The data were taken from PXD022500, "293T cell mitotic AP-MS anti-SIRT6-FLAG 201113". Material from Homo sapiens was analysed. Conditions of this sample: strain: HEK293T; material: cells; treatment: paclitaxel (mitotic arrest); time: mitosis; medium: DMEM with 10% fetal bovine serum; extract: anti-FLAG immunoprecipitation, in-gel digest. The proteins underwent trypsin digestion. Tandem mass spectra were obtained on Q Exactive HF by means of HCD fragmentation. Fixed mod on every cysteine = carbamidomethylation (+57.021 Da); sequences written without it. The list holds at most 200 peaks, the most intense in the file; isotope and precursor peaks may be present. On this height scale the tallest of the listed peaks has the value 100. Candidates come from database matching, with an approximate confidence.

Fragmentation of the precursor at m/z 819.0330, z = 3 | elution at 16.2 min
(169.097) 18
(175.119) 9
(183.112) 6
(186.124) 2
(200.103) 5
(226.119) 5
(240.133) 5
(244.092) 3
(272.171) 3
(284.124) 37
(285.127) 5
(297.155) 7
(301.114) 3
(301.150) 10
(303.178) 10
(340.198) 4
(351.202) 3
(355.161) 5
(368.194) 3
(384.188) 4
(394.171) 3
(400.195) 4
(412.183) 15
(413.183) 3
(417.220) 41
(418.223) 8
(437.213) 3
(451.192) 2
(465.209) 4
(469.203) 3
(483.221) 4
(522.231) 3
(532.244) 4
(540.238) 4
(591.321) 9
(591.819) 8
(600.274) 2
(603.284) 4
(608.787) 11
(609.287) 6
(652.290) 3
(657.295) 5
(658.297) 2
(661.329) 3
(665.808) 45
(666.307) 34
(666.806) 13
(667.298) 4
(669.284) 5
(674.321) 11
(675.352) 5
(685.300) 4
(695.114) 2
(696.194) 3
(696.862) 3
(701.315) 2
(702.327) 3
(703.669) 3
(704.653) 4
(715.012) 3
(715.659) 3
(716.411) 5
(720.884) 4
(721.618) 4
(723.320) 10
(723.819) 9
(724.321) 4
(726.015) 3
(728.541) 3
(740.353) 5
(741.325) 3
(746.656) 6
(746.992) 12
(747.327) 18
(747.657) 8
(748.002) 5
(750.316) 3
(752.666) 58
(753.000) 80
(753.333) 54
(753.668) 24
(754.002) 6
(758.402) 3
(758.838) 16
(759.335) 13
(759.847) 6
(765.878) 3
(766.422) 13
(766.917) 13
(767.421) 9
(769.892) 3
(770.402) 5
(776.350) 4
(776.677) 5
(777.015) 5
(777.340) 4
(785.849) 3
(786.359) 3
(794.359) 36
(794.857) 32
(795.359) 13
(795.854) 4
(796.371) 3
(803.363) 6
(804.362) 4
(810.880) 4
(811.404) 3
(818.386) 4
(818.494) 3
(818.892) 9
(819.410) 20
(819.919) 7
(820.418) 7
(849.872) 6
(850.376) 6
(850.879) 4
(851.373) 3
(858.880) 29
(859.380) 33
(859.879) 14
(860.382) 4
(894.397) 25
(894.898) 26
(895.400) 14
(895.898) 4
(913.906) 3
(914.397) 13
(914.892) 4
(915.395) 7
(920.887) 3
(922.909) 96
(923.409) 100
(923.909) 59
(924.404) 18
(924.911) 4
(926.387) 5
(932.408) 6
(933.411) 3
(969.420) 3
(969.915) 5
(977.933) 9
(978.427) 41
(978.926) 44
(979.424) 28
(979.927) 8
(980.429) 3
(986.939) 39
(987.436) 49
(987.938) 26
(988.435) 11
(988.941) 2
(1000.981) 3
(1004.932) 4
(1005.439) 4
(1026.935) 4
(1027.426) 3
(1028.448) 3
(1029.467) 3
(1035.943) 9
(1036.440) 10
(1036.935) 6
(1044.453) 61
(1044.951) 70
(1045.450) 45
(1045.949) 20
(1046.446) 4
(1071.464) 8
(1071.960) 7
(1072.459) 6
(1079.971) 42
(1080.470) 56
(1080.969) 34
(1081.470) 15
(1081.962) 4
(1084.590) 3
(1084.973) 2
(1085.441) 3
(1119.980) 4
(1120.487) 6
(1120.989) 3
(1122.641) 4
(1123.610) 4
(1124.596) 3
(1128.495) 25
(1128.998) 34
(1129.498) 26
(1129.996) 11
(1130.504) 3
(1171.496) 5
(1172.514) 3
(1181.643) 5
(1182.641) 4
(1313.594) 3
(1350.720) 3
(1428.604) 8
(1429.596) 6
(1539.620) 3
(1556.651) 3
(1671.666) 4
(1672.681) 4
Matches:
- AGAPADQGAEAADNQREEAADNQR [99%]
Formula: C95H151N35O42
Precursor mass error: +0.6 ppm
Share of listed intensity explained: 81%
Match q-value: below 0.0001
Organism: Homo sapiens
Assignments:
y17^2 M+1 923.409
y17^2 922.909
y21^3 M+1 753.000
y19^2 M+1 1044.951
y19^2 1044.453
y17^2 M+2 923.909
y21^3 752.666
y20^2 M+1 1080.470
y21^3 M+2 753.333
y18^2 M+1 987.436
y19^2 M+2 1045.450
y11^2 665.808
y18-NH3^2 M+1 978.926
y20^2 1079.971
y18-NH3^2 978.427
y3 417.220
y18^2 986.939
int PAD 284.124
y14^2 794.359
y20^2 M+2 1080.969
y21^2 M+1 1128.998
y11^2 M+1 666.307
y15^2 M+1 859.380
y14^2 M+1 794.857
y15^2 858.880
y18-NH3^2 M+2 979.424
y16^2 M+1 894.898
y21^2 M+2 1129.498
y18^2 M+2 987.938
y16^2 894.397
y21^2 1128.495
y21^3 M+3 753.668
y19^2 M+3 1045.949
int AP 169.097
y17^2 M+3 924.404
y13^2 758.838
int PADQ 412.183
y20^2 M+3 1081.470
y16^2 M+2 895.400
y15^2 M+2 859.879
y11^2 M+2 666.806
y14^2 M+2 795.359
y8-H2O 914.397
y13^2 M+1 759.335
y10^2 608.787
y21^2 M+3 1129.996
y6 674.321
y18^2 M+3 988.435
y12^2 723.320
y19-NH3^2 M+1 1036.440
y2 303.178
y19-NH3^2 1035.943
y1 175.119
y18-H2O^2 977.933
y12^2 M+1 723.819
y12-NH3 1428.604
y18-NH3^2 M+3 979.927
y3 M+1 418.223
y8-H2O M+1 915.395
b4 297.155
y8 932.408
y10^2 M+1 609.287
y7 803.363
y12-NH3 M+1 1429.596
y19-NH3^2 M+2 1036.935
y15-H2O^2 849.872
y21-NH3^2 M+1 1120.487
y15-H2O^2 M+1 850.376
y22^3 M+1 776.677
b3 200.103
int APA 240.133
y22^3 M+2 777.015
int GAP 226.119
int PAD M+1 285.127
y6-NH3 657.295
int APAD 355.161
b6 483.221
y4 532.244
y16^2 M+3 895.898
y22^3 776.350
y5 603.284
y15-H2O^2 M+2 850.879
y12^2 M+2 724.321
int PADQGA 540.238
y15^2 M+3 860.382
a5 340.198
b6-H2O 465.209
y7 M+1 804.362
y14^2 M+3 795.854
y3-NH3 400.195
y21-NH3^2 1119.980
y14-NH3^2 785.849
b5 368.194
y21-NH3^2 M+2 1120.989
int PADQG 469.203
y15-H2O^2 M+3 851.373
y8 M+1 933.411
int PADQ M+1 413.183
int DQ 244.092
y17-H2O^2 913.906
int DQG 301.114
y10-NH3^2 600.274
y6-NH3 M+1 658.297